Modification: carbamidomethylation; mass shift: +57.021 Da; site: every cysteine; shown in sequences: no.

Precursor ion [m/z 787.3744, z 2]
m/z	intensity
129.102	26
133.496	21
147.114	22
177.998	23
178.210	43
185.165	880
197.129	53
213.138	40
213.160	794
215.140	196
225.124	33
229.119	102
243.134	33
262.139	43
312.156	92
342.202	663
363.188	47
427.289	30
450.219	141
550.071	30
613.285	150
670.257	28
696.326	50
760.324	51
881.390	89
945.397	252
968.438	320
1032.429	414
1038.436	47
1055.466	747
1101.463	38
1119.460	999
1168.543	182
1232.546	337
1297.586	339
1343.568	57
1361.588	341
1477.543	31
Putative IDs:
* LVEISSGQM[Oxidation]YSTDK: very strong, 99%
Molecular formula: C66H108N16O26S; Calculated monoisotopic mass: 1572.7341 Da; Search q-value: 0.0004; Protein match: Uncharacterized protein LOC113493393 (LOC113493393, A0A7E5VFT7); Location: 132-145; Organism: Trichoplusia ni; Neutral mass: 1572.734 Da; Stretches of unproven order: L1-V2, G7-Q8
Ion assignments: 147.114 = y(1); 262.139 = y(2); 363.188 = y(3); 450.219 = y(4); 613.285 = y(5); 760.324 = y(6); 945.397 = y(8); 1032.429 = y(9); 1119.460 = y(10); 1232.546 = y(11); 1361.588 = y(12); 213.160 = b(2); 342.202 = b(3); 129.102 = y(1)-H2O; 968.438 = y(9)-CH4SO; 1055.466 = y(10)-CH4SO; 1168.543 = y(11)-CH4SO; 1297.586 = y(12)-CH4SO; 1343.568 = y(12)-H2O; 185.165 = a(2); 215.140 = int. EI-CO; 225.124 = int. EI-H2O; 229.119 = int. VE; 243.134 = int. EI

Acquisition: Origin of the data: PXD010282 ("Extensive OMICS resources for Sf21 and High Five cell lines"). The study covers Spodoptera frugiperda and Trichoplusia ni. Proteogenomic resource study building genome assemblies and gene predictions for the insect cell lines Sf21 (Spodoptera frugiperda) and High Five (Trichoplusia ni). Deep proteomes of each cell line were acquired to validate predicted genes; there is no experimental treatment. The sample: strain: High Five; material: cells; extract: tryptic peptides, high pH reversed-phase prefractionated; method: MaxQuant Andromeda peak list, HCD FTMS. Digestion: trypsin. Fragment peaks have been charge-reduced to 1+ wherever their charge could be determined.